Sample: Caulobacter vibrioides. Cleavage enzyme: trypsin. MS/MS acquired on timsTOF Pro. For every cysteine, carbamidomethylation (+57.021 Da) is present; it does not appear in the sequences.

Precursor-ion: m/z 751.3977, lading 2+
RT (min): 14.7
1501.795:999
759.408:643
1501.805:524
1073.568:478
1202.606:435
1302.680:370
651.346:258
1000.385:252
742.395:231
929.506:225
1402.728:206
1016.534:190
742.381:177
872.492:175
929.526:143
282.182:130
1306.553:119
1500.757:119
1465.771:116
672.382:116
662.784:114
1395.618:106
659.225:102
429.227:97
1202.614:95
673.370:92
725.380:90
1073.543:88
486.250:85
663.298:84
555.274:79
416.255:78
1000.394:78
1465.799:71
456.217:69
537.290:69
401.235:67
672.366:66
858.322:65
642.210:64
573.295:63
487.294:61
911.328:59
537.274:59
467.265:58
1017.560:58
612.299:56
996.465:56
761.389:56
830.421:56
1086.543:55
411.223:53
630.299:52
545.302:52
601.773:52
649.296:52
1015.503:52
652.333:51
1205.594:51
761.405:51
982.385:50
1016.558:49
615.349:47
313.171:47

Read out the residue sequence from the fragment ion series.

Neutral mass 1500.781 Da (precursor m/z 751.3977, 2+).

The y ladder begins at 19.018 (water plus a proton) and is read from the C-terminus:
y 416.255: +397.237 = residues not identified by this step
y 487.294: +71.039 = A
y 615.349: +128.055 = Q
y 672.382: +57.033 = G
y 759.408: +87.026 = S
y 872.492: +113.084 = L/I
y 929.526: +57.034 = G
y 1016.558: +87.032 = S
y 1073.568: +57.010 = G
y 1202.614: +129.046 = E
y 1402.728: +200.114 = possibly L/I + S, or T + V
Last y ion to whole peptide (MH+): 99.06 = V

The b series goes from the N-terminus, and its starting value is a proton (1.007):
b 429.227: +428.220 = residues not identified by this step
b 486.250: +57.023 = G
b 573.295: +87.045 = S
b 630.299: +57.004 = G
b 830.421: +200.122 = possibly L/I + S, or T + V
b 1015.503: +185.082 = possibly A + N, or G + Q
b 1086.543: +71.040 = A
From the end of the b ladder to the whole peptide (MH+, less water): 397.23 = residues not identified by this step

From these steps alone: V[200.114]EGSGLSGQA[397.237]. Each L may be isoleucine.

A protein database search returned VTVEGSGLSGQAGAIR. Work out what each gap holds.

- TV: calculated 200.116, observed 200.114
- GAIR: calculated 397.244, observed 397.237
The whole peptide comes to 1500.790 Da, against 1500.781 measured.

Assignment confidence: near certain
Fragment matches: 416.255 (y4), 487.294 (y5), 615.349 (y6), 672.382 (y7), 759.408 (y8), 872.492 (y9), 929.526 (y10), 1016.558 (y11), 1073.568 (y12), 537.290 (y12++), 1202.614 (y13), 651.346 (y14++), 1402.728 (y15), 429.227 (b4), 486.250 (b5), 573.295 (b6), 630.299 (b7), 830.421 (b9), 1015.503 (b11), 1086.543 (b12), 742.381 (y8-NH3), 282.182 (b3-H2O), 411.223 (b4-H2O), 555.274 (b6-H2O), 612.299 (b7-H2O), 725.380 (b8-H2O), 742.395 (precursor-H2O++), 1501.795 (precursor), 1017.560 (y11 iso1)